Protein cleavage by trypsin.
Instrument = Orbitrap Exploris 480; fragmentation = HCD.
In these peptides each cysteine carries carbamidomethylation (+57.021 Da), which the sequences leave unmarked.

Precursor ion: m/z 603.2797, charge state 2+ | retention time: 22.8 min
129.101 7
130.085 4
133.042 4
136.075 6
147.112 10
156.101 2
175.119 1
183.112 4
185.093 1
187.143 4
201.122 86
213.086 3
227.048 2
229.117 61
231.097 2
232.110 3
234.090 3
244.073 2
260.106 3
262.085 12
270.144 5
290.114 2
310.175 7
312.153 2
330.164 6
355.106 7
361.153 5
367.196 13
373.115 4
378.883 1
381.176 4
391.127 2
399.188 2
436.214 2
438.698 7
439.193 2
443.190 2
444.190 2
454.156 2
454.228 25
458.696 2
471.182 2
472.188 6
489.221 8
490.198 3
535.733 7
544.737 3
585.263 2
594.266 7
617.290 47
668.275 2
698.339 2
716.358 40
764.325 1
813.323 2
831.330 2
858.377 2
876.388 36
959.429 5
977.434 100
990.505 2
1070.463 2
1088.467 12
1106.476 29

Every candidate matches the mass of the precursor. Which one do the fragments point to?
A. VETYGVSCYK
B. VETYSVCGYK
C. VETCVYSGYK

Option C: VETCVYSGYK. Matched b and y ions per candidate: 9 for A, 10 for B and 14 for C.

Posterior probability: 0.99
What each peak is: 977.434 -> y8+; 201.122 -> a2+; 229.117 -> b2+; 617.290 -> y5+; 716.358 -> y6+; 876.388 -> y7+; 1106.476 -> y9+; 454.228 -> y4+; 367.196 -> y3+; 262.085 -> TC internal; 1088.467 -> y9-H2O+; 147.112 -> y1+; 489.221 -> y8++; 129.101 -> y1-H2O+; 594.266 -> precursor-H2O++; 310.175 -> y2+; 438.698 -> y7++; 136.075 -> immonium Y; 330.164 -> b3+; 472.188 -> b4-H2O+; 361.153 -> TCV internal; 959.429 -> y8-H2O+; 130.085 -> y1-NH3+; 133.042 -> immonium C(cam); 373.115 -> ETC-H2O internal; 232.110 -> CV-CO internal; 490.198 -> b4+; 544.737 -> y9-H2O++; 213.086 -> ET-H2O internal; 260.106 -> CV internal; 234.090 -> TC-CO internal; 312.153 -> b3-H2O+; 436.214 -> y4-H2O+; 231.097 -> ET internal; 858.377 -> y7-H2O+; 391.127 -> ETC internal; 244.073 -> TC-H2O internal; 471.182 -> YSGY internal